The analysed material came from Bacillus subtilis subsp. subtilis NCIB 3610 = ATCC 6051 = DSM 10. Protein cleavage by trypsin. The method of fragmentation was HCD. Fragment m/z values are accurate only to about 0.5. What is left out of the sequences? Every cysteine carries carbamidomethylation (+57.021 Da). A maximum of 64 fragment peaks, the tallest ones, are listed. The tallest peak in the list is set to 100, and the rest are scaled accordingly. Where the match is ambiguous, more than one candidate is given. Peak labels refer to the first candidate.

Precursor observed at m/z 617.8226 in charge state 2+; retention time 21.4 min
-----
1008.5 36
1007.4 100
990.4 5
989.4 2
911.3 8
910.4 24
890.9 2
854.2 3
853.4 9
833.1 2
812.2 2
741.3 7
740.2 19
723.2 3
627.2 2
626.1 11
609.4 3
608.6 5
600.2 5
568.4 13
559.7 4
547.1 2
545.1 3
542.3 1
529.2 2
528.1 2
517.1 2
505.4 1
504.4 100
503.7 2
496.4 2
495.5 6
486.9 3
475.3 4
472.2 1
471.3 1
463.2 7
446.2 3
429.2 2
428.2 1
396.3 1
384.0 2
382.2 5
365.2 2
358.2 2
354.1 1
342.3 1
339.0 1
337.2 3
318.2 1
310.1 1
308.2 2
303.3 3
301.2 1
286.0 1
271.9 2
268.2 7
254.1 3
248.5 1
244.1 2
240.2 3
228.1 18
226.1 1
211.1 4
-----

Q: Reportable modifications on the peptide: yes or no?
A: None.

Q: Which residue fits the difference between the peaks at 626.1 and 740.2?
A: Spacing 114.1 -> asparagine (N), residue mass 114.0.

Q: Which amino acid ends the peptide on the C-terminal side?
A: Arginine (R)

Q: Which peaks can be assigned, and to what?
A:
ion	m/z
y2+	303.3
y3+	463.2
y4+	626.1
y5+	740.2
y6+	853.4
y7+	910.4
y8+	1007.4
y8++	504.4
y9++	568.4
b2+	228.1
b4+	382.2
y3-NH3+	446.2
y5-NH3+	723.2
y8-H2O+	989.4
y8-NH3+	990.4
b2-NH3+	211.1
b3-NH3+	308.2
b4-NH3+	365.2
y4+ iso1	627.2
y5+ iso1	741.3
y6+ iso1	854.2
y7+ iso1	911.3
y8+ iso1	1008.5

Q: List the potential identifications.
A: VKPGLNYCQR (almost certain)

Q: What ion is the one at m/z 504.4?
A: m/z 504.4, ion y8++, the last 8 residues (PGLNYCQR), charge 2+.

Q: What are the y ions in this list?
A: y2, y3, y4, y5, y6, y7, y8 and y9.

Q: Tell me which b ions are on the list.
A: b2 and b4.